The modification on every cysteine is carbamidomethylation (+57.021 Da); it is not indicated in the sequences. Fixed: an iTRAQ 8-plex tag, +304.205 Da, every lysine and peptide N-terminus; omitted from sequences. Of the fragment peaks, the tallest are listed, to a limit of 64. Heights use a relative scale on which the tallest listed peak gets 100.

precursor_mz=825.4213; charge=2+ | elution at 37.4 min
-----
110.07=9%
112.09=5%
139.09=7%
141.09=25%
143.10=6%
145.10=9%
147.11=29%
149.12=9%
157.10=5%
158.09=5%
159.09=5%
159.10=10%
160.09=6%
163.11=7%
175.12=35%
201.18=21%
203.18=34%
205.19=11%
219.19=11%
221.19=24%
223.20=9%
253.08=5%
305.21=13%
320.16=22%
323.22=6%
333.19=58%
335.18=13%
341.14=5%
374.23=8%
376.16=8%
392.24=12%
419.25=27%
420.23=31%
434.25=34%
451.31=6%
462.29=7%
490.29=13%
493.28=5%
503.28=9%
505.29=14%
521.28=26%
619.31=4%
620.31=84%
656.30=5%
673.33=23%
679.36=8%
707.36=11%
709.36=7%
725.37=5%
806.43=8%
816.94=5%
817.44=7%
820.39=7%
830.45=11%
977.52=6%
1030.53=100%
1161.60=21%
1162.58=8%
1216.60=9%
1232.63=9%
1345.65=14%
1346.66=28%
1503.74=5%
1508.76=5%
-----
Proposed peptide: EADPLFPGADGTR
Estimated confidence: 99%
Chemical formula: C65[13C]7H112N19[15N]O24
Theoretical neutral mass: 1648.8364 Da
Intensity explained: 40%
Backbone bonds with an ion: 7 of 12
From protein: Variable lymphocyte receptor C (C7M84_002343, A0A423TR60)
Species: Penaeus vannamei
What each peak is: 1030.53: y10; 620.31: b3; 333.19: y3; 175.12: y1; 434.25: b1; 673.33: y7; 505.29: b2; 830.45: b5; 1216.60: y12; 820.39: y8; 977.52: b6; 341.14: int. PGAD; 158.09: y1-NH3; 656.30: y7-NH3; 112.09: Imm-R-NH3

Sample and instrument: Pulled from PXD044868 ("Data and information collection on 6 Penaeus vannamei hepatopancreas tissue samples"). The sample analysed here came from Penaeus vannamei. The sample: material: hepatopancreas; treatment: white spot syndrome virus infection; time: 12 h post infection. Protein digestion was performed with trypsin. Mass spectrometer used: Q Exactive HF.